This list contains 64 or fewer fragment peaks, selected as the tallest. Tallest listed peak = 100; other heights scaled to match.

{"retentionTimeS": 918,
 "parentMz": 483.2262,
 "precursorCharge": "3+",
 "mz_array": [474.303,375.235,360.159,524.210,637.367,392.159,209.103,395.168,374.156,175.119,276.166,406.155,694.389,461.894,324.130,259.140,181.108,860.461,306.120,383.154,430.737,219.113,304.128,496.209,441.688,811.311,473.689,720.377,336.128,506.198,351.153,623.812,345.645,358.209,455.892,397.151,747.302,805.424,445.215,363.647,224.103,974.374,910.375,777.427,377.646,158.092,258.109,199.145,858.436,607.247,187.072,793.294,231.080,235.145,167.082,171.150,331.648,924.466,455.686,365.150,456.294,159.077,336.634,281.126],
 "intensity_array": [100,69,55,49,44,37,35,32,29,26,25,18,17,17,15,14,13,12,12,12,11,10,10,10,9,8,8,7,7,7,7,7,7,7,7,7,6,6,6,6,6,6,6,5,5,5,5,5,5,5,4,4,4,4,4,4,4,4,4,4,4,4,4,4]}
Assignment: HADAEM[Oxidation]T[Dehydrated]GYVVTR
P(correct): 90%
Precursor error: +0.4 ppm
Cleavages seen: 11 of 12
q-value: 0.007
Protein match: Mitogen-activated protein kinase 13 (MAPK13, O15264)
Residues: 174-186
Organism: Homo sapiens
Observed mass: 1446.657 Da
Order not shown by the fragments: H1-A2
Peak identities: 158.092 -> y1-NH3; 159.077 -> internal AD-CO; 171.150 -> internal VV-CO; 175.119 -> y1; 181.108 -> a2; 187.072 -> internal AD; 199.145 -> internal VV; 209.103 -> b2; 231.080 -> internal M[Oxidation]T[Dehydrated]; 258.109 -> internal ADA; 259.140 -> y2-NH3; 276.166 -> y2; 304.128 -> internal T[Dehydrated]GY; 306.120 -> b3-H2O; 324.130 -> b3; 336.128 -> b6^2; 358.209 -> y3-NH3; 375.235 -> y3; 377.646 -> b7^2; 395.168 -> b4; 397.151 -> b8-H2O^2; 406.155 -> b8^2; 456.294 -> y4-H2O; 461.894 -> precursor-CH4SO^3; 474.303 -> y4; 506.198 -> b5-H2O; 524.210 -> b5; 607.247 -> b6-CH4SO; 637.367 -> y5; 694.389 -> y6; 747.302 -> b8-CH4SO; 777.427 -> y7; 793.294 -> b8-H2O; 811.311 -> b8; 860.461 -> y8-CH4SO; 910.375 -> b9-CH4SO; 924.466 -> y8; 974.374 -> b9

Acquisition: This one is from Homo sapiens. The sample: treatment: SAPK4 (MAPK13) kinase. Proteins were digested with trypsin. For these measurements the instrument was Orbitrap Exploris 480 and fragmentation was done by HCD.